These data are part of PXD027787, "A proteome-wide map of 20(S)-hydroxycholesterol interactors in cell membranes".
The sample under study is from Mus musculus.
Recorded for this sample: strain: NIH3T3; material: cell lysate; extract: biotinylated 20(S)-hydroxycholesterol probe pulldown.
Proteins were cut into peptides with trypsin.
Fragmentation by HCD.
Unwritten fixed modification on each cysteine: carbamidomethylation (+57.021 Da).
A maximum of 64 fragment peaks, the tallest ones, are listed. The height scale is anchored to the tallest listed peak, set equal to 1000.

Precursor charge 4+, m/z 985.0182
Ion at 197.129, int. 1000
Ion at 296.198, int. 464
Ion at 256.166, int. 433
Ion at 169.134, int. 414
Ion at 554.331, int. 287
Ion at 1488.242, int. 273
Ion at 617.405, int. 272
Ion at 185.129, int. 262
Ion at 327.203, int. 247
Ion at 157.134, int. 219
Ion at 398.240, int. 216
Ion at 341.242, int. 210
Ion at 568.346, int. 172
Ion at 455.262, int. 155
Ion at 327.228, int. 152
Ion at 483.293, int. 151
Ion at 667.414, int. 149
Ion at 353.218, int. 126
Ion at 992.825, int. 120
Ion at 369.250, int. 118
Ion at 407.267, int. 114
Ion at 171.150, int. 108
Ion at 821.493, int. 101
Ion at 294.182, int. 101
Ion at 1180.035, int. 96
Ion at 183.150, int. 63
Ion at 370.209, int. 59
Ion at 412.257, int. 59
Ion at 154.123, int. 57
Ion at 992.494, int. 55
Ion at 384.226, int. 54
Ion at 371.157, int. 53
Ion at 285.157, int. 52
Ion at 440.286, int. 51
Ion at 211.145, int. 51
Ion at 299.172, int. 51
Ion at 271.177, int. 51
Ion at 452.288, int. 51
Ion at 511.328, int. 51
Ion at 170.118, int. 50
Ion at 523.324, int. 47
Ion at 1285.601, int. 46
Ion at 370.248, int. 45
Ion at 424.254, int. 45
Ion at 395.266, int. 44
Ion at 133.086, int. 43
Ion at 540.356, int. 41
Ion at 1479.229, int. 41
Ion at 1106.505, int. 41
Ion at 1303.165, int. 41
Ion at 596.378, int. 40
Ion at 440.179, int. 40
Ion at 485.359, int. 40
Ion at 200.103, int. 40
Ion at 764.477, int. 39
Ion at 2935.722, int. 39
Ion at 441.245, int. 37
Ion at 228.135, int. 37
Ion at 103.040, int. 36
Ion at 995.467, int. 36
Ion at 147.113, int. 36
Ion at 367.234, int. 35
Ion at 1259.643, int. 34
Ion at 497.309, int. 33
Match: AIAIAAGVPVVPGTDSPISSLHEAHEFSNTFGFPIIFK
Probability: 90%
Next best: n/a
Molecular formula: C184H278N44O52
Calculated monoisotopic mass: 3936.0462 Da
Error: -0.6 ppm
Backbone bonds with an ion: 16 of 37
Order taken from the database: A1-I2, P12-D15, P17-F31, G32-F33, P34-I35
Marked peaks:
Ion at 197.129, int. 1000 ?
Ion at 296.198, int. 464 VPV internal
Ion at 256.166, int. 433 b(3)
Ion at 169.134, int. 414 ?
Ion at 554.331, int. 287 ?
Ion at 1488.242, int. 273 y(27) 2+
Ion at 617.405, int. 272 y(5)
Ion at 185.129, int. 262 b(2)
Ion at 327.203, int. 247 AIAA internal
Ion at 157.134, int. 219 a(2)
Ion at 398.240, int. 216 ?
Ion at 341.242, int. 210 ?
Ion at 568.346, int. 172 b(7)
Ion at 455.262, int. 155 ?
Ion at 327.228, int. 152 ?
Ion at 483.293, int. 151 ?
Ion at 667.414, int. 149 b(8)
Ion at 353.218, int. 126 GVPV internal
Ion at 992.825, int. 120 y(27) 3+ isotope
Ion at 369.250, int. 118 b(4)
Ion at 407.267, int. 114 y(3)
Ion at 171.150, int. 108 ?
Ion at 821.493, int. 101 y(7)
Ion at 294.182, int. 101 y(2)
Ion at 1180.035, int. 96 ?
Ion at 183.150, int. 63 ?
Ion at 370.209, int. 59 ?
Ion at 412.257, int. 59 ?
Ion at 154.123, int. 57 ?
Ion at 992.494, int. 55 y(27) 3+
Ion at 384.226, int. 54 ?
Ion at 371.157, int. 53 PGTD internal
Ion at 285.157, int. 52 ?
Ion at 440.286, int. 51 b(5)
Ion at 211.145, int. 51 ?
Ion at 299.172, int. 51 AAGV internal
Ion at 271.177, int. 51 ?
Ion at 452.288, int. 51 ?
Ion at 511.328, int. 51 b(6)
Ion at 170.118, int. 50 ?
Ion at 523.324, int. 47 ?
Ion at 1285.601, int. 46 ?
Ion at 370.248, int. 45 ?
Ion at 424.254, int. 45 ?
Ion at 395.266, int. 44 VPVV internal
Ion at 133.086, int. 43 ?
Ion at 540.356, int. 41 a(7)
Ion at 1479.229, int. 41 y(27)-H2O 2+
Ion at 1106.505, int. 41 ?
Ion at 1303.165, int. 41 y(23) 2+
Ion at 596.378, int. 40 ?
Ion at 440.179, int. 40 ?
Ion at 485.359, int. 40 ?
Ion at 200.103, int. 40 AAG internal
Ion at 764.477, int. 39 b(9)
Ion at 2935.722, int. 39 ?
Ion at 441.245, int. 37 ?
Ion at 228.135, int. 37 AGV internal
Ion at 103.040, int. 36 ?
Ion at 995.467, int. 36 ?
Ion at 147.113, int. 36 y(1)
Ion at 367.234, int. 35 ?
Ion at 1259.643, int. 34 y(22) 2+
Ion at 497.309, int. 33 ?